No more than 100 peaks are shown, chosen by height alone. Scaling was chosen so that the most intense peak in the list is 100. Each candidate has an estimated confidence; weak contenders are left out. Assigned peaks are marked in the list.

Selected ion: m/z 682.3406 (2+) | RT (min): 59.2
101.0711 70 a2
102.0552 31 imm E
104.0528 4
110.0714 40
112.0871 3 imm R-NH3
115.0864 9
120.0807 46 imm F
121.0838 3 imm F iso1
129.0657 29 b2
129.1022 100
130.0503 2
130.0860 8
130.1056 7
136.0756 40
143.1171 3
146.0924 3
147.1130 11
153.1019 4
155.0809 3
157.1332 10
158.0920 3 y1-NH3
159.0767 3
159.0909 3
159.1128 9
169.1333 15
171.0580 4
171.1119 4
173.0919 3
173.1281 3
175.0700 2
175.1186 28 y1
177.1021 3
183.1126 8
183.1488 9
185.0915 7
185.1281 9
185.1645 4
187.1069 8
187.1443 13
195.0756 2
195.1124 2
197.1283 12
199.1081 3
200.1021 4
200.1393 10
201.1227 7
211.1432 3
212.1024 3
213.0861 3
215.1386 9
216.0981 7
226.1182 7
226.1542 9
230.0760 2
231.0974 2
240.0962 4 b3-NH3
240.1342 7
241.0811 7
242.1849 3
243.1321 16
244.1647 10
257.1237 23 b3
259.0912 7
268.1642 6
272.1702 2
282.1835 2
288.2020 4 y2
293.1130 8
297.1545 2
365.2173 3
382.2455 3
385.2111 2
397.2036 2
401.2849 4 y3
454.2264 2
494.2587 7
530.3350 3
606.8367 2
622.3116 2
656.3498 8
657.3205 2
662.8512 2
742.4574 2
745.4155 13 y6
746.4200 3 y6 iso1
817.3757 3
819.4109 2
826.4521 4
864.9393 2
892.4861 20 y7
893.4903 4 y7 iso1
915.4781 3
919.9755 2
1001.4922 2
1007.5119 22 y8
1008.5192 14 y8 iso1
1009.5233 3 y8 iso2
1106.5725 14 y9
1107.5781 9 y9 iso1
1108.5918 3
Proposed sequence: GAQVDFSQELIR isolated at M+1 50% or GAQ[+0.9840]VDFSQELIR 40%
Protein's organism: Homo sapiens

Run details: In terms of species, the sample is from Homo sapiens. Conditions of this sample: clinical group: rheumatoid arthritis; material: CD14+ monocytes; method: LC-MS/MS Q Exactive. Proteins were proteolysed with trypsin. MS2 fragmentation method: HCD.